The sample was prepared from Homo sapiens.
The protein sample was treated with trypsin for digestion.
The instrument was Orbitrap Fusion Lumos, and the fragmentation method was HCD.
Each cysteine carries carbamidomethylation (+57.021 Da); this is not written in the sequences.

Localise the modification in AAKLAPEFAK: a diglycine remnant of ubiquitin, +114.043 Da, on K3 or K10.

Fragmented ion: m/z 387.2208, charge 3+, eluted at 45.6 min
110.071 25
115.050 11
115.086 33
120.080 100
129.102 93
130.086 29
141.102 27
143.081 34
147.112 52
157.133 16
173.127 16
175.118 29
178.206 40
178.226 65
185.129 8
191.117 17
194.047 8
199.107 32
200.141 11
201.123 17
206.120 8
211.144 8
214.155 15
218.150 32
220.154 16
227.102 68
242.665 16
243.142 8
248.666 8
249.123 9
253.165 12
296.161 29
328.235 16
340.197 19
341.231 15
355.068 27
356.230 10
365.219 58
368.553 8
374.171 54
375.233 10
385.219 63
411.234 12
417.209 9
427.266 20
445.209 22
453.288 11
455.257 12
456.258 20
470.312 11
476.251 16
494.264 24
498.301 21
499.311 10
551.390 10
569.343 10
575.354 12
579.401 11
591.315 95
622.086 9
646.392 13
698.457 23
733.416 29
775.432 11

Position of the modification: K3. Written out: AAK[GG]LAPEFAK. The observation of y3 at 365.219, b3 at 385.219 and y5 at 591.315 is consistent with K3 and inconsistent with K10.

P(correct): 0.99
Annotated peaks: 115.086 [a2] | 120.080 [imm(F)] | 129.102 [y1-H2O] | 130.086 [y1-NH3] | 143.081 [b2] | 147.112 [y1] | 200.141 [y2-H2O] | 201.123 [y2-NH3] | 218.150 [y2] | 296.161 [y5++] | 365.219 [y3] | 374.171 [int. PEF] | 385.219 [b3] | 427.266 [int. AK[GG]L] | 445.209 [int. APEF] | 476.251 [y4-H2O] | 494.264 [y4] | 498.301 [b4] | 569.343 [b5] | 591.315 [y5] | 775.432 [y7]